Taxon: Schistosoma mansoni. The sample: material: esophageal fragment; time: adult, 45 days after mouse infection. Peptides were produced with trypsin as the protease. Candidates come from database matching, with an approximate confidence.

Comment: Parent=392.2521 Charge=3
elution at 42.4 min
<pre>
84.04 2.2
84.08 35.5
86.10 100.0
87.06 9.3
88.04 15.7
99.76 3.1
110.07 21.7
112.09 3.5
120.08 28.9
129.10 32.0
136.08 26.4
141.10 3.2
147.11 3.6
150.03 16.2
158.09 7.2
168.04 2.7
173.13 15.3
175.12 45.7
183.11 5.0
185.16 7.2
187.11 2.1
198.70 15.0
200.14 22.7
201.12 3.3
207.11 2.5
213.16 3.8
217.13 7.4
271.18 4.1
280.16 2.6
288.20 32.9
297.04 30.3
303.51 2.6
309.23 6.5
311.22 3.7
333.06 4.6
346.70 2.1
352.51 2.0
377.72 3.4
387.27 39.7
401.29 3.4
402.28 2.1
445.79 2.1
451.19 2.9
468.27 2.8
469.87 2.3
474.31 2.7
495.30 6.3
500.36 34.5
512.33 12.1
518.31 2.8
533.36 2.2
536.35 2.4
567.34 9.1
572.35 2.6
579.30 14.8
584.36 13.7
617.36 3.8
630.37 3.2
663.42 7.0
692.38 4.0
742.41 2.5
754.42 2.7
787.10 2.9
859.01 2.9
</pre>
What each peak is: 175.12 -> y1 +R | 288.20 -> y2 +L | 387.27 -> y3 +V | 500.36 -> y4 +L | 663.42 -> y5 +Y | 474.31 -> y7^2+ +RK | 512.33 -> b4 | 158.09 -> y1-NH3 | 271.18 -> y2-NH3 | 495.30 -> b4-NH3 | 87.06 -> a1 | 200.14 -> a2 | 185.16 -> int LV-CO | 213.16 -> int LV | 84.08 -> K-NH3 immonium | 86.10 -> L/I immonium | 112.09 -> R-NH3 immonium | 136.08 -> Y immonium
ID: NIRKYLVLR (99%)
Modifications: none
Molecular formula: C54H95N17O12
Mass error: -0.1 ppm
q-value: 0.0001
Observed mass: 1173.734 Da
Looks chimeric with: LRDHGLLAKPTHDTIIR, 5+, precursor 392.03. Ions: 401.29 -> y3 | 579.30 -> b5 | 617.36 -> y5 | 692.38 -> b6 | 754.42 -> y6